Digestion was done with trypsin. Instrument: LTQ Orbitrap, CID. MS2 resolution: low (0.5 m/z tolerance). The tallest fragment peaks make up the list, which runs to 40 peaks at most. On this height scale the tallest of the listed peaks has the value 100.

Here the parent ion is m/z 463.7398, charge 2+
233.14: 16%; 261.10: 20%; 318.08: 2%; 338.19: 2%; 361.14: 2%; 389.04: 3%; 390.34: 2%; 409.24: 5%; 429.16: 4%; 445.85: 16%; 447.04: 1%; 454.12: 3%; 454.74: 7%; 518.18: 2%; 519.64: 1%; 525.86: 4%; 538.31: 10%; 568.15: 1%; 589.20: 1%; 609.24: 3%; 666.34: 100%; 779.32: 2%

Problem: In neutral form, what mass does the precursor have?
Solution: In daltons, 925.465, from (m/z − 1.00728) × 2.

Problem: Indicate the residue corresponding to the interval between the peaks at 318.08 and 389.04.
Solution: Gap 70.96: alanine (A), residue mass 71.04.

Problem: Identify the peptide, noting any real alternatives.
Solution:
#1 FLGAEAYR - 99%

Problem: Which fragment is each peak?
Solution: a2+ 233.14; b2+ 261.10; b3+ 318.08; y2+ 338.19; a4+ 361.14; b4+ 389.04; y7++ 390.34; y3+ 409.24; parent-H2O++ 454.74; b5+ 518.18; y4+ 538.31; b6+ 589.20; y5+ 609.24; y6+ 666.34; y7+ 779.32

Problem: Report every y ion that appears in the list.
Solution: y2, y3, y4, y5, y6 and y7.